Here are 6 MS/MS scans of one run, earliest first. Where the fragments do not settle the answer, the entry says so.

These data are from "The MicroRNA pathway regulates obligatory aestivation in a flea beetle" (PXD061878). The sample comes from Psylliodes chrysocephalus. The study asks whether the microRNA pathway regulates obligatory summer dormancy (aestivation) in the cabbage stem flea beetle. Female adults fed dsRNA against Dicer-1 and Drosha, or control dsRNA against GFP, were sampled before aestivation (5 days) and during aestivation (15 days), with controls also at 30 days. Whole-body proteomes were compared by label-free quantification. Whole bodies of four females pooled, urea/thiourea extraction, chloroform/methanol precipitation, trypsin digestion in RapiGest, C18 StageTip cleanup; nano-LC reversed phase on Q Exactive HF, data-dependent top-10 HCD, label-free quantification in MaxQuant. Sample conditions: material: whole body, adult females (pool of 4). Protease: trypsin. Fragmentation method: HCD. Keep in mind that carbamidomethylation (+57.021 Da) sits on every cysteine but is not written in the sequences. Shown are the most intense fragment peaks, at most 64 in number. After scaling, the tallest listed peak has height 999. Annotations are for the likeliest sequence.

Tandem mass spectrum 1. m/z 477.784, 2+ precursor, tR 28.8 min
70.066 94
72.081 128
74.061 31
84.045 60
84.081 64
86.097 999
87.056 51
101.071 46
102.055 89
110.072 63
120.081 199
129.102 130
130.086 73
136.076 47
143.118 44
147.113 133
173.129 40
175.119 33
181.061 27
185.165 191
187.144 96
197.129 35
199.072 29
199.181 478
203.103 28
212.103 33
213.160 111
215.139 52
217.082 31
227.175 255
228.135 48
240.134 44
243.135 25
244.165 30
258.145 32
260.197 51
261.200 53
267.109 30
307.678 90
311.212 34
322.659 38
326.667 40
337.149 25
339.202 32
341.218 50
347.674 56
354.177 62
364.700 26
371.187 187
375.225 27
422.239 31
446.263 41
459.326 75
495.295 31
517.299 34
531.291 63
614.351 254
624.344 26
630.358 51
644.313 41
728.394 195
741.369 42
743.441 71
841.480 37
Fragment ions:
  147.11 y1+ +K
  375.23 y3+ +VT(fo)
  446.26 y4+ +A
  517.30 y5+ +A
  614.35 y6+ +P
  307.68 y6++
  728.39 y7+ +N
  364.70 y7++
  841.48 y8+ +L
  227.18 b2+ +IL
  341.22 b3+ +N
  129.10 y1-H2O+
  130.09 y1-NH3+
  258.15 y2-H2O+
  199.18 a2+
  212.10 internal NP
  228.14 internal LN
  240.13 internal PAA
  339.20 internal PAAV
  354.18 internal NPAA
  70.07 Imm-P
  72.08 Imm-V
  84.08 Imm-K-NH3
  86.10 Imm-L/I
  87.06 Imm-N
First choice: ILNPAAVT(fo)K [probable, 90%]
Molecular formula: C43H75N11O13; Calculated monoisotopic mass: 953.5546 Da

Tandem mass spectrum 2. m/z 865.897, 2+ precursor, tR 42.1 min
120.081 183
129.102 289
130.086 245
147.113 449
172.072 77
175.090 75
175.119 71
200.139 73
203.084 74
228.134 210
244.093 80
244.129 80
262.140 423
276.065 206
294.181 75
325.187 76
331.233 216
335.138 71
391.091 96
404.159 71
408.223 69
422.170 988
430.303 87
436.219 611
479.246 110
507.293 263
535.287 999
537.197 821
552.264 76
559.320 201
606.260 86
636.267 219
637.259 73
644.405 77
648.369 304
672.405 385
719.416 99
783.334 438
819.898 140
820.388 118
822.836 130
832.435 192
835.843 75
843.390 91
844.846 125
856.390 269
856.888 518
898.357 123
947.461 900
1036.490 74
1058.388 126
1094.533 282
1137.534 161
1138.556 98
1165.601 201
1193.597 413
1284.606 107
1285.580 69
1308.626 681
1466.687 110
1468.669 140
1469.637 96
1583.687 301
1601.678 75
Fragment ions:
  147.11 y1+ +K
  294.18 y2+ +F
  552.26 y4+ +EE
  1036.49 y8+
  1137.53 y9+ +T
  1284.61 y10+ +F
  203.08 b2+ +MA
  129.10 y1-H2O+
  130.09 y1-NH3+
  175.09 a2+
  856.39 precursor-H2O++
  120.08 Imm-F
  856.89 precursor-H2O++ isotope
First choice: MADQFTEQQVEEFK selected as M+1 [probable, 85%]
Molecular formula: C75H112N18O27S; Calculated monoisotopic mass: 1728.7665 Da

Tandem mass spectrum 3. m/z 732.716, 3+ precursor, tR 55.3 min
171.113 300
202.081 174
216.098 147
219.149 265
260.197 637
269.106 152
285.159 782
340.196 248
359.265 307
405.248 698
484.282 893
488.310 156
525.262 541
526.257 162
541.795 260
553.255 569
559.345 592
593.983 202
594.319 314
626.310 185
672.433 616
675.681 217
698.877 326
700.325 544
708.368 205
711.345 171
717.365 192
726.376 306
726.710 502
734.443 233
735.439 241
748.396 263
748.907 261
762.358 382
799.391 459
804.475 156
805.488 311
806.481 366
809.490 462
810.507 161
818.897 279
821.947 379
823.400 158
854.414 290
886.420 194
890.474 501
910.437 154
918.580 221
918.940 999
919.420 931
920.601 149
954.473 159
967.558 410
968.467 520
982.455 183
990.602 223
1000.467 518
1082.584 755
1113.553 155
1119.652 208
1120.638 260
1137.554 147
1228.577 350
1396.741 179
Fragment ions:
  260.20 y2+ +LK
  359.27 y3+ +V
  488.31 y4+ +E
  559.35 y5+ +A
  672.43 y6+ +L
  809.49 y7+ +H
  405.25 y7++
  967.56 y9+ +GT
  484.28 y9++
  1082.58 y10+ +D
  541.80 y10++
  1396.74 y13+ +SNI
  698.88 y13++
  821.95 y15++ +FV
  890.47 y16++ +H
  675.68 y18+++ +NM
  171.11 b2+ +GL
  285.16 b3+ +N
  553.26 b5+ +MH
  700.33 b6+ +F
  799.39 b7+ +V
  886.42 b8+ +S
  1000.47 b9+ +N
  1113.55 b10+ +I
  1228.58 b11+ +D
  762.36 b14++ +GTH
  818.90 b15++ +L
  854.41 b16++ +A
  918.94 b17++ +E
  968.47 b18++ +V
  982.46 b9-H2O+
  525.26 a5+
  726.38 precursor-H2O+++
  726.71 precursor-NH3+++
  202.08 internal SN
  269.11 internal MH
First choice: GLNMHFVSNIDGTHLAEVLK selected as M+1 [confident, 99%]
Molecular formula: C97H155N27O29S; Calculated monoisotopic mass: 2194.1205 Da

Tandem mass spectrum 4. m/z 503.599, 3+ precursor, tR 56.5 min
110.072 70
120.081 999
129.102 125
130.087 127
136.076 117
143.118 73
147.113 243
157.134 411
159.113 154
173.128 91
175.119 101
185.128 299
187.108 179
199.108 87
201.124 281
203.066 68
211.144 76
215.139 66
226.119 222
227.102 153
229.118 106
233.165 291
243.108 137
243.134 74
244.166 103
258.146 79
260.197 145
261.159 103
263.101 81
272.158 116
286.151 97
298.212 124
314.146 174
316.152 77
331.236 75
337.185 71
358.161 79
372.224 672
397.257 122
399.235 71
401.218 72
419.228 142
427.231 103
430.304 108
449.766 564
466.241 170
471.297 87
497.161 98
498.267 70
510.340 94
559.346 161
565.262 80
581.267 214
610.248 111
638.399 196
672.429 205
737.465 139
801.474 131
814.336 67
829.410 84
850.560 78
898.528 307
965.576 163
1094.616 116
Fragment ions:
  147.11 y1+ +K
  372.22 y3+ +PQ
  471.30 y4+ +V
  829.41 y7+ +DDQ
  261.16 b2+ +FI
  419.23 b4+ +TG
  129.10 y1-H2O+
  130.09 y1-NH3+
  258.15 y2-NH3+
  401.22 b4-H2O+
  233.17 a2+
  272.16 internal ITG
  120.08 Imm-F
First choice: FITGLFDDQVPQK selected as M+1 [confident, 99%]
Molecular formula: C70H106N16O21; Calculated monoisotopic mass: 1506.7718 Da

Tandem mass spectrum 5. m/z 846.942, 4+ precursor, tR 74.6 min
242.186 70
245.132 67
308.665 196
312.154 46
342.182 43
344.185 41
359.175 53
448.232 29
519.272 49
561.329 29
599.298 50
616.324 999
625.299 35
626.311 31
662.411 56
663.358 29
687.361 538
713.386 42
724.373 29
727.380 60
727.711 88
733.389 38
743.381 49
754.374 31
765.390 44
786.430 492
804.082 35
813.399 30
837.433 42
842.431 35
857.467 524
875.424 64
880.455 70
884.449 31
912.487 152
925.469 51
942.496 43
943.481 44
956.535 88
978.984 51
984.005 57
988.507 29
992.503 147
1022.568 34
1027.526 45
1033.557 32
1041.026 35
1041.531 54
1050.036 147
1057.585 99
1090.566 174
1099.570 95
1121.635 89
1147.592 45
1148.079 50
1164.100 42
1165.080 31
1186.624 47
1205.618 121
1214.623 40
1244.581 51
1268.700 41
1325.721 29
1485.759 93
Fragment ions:
  448.23 y3+ +ICR
  519.27 y4+ +A
  616.32 y5+ +P
  308.67 y5++
  687.36 y6+ +A
  344.19 y6++
  786.43 y7+ +V
  857.47 y8+ +A
  956.54 y9+ +V
  1057.59 y10+ +T
  1186.62 y11+ +E
  242.19 b2+ +LK
  1022.57 b10+
  1121.64 b11+ +V
  1268.70 b12+ +F
  1325.72 b13+ +G
  1485.76 b14+ +C
  743.38 b14++
  842.43 b16++ +PT
  942.50 b18++ +TV
  1050.04 b20++ +TN
  1099.57 b21++ +V
  1164.10 b22++ +E
  1214.62 b23++ +T
  599.30 y5-NH3+
  884.45 b17-NH3++
  984.01 b19-H2O++
  1041.03 b20-H2O++
  1041.53 b20-NH3++
  1090.57 b21-H2O++
  1205.62 b23-H2O++
  342.18 internal PPF
  625.30 internal PPFPAD
First choice: LKPPFPADVGVFGCPTTVTNVETVAVAPAICR selected as M+1 [confident, 99%]
Molecular formula: C152H243N39O44S2; Calculated monoisotopic mass: 3382.7418 Da

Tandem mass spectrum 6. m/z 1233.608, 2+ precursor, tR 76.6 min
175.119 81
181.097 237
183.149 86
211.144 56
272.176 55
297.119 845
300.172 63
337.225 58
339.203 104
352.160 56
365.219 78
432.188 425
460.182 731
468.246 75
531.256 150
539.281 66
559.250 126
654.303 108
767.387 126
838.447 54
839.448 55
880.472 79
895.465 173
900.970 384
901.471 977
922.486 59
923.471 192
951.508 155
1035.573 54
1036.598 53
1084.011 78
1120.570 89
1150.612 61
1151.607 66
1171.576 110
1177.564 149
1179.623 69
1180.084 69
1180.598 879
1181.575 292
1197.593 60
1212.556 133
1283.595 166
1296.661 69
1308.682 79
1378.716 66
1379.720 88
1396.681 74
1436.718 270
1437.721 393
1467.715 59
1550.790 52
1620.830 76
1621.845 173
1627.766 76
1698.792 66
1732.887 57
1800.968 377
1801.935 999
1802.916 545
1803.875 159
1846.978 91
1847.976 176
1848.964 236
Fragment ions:
  1212.56 y10+
  1283.60 y11+ +A
  1396.68 y12+ +L
  1467.72 y13+ +A
  1627.77 y14+ +C
  1698.79 y15+ +A
  300.17 b2+ +WL
  838.45 b7+
  272.18 a2+
  839.45 b7+ isotope
First choice: WLPIQEACALAGYQEMQDTLK selected as M+1 [likely, 80%]